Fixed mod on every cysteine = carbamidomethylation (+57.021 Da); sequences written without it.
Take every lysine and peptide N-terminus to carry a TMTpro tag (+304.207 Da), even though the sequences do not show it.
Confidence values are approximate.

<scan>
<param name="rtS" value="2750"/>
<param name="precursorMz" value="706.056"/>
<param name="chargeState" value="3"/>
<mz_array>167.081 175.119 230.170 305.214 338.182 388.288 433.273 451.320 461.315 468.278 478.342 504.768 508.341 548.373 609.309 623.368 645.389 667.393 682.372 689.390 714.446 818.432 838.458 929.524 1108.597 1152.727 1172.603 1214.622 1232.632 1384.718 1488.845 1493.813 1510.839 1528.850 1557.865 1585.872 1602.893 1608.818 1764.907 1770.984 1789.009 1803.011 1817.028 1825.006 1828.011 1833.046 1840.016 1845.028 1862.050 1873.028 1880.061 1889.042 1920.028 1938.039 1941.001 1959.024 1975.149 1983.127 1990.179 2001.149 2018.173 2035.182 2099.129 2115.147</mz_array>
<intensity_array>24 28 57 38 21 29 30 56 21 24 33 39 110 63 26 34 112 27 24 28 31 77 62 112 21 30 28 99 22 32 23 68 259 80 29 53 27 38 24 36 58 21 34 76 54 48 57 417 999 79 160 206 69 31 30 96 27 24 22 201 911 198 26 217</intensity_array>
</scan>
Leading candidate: RS(ph)RPLNAVSQDGK (fairly confident)
Calculated mass: 2115.1447 Da
Intensity explained: 11%
Order not fixed by the main ion series: R3-N6, A7-V8, S9-Q10
Explained peaks: whole tag at 305.21, y1 at 451.32, b1 at 461.32, y2 at 508.34, y3 at 623.37, y5 at 838.46, b6 at 1108.60, y11 at 1488.85, b11-H3PO4 at 1510.84, y12-H3PO4 at 1557.87, b11 at 1608.82

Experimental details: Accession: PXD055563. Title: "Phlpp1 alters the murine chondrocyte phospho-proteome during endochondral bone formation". Sampled organism(s): Mus musculus. Experimental condition: material: chondrocytes; extract: phosphopeptide enriched (Fe-NTA); fraction: 12. Proteins were subjected to digestion with trypsin. Data were collected on Orbitrap Fusion Lumos.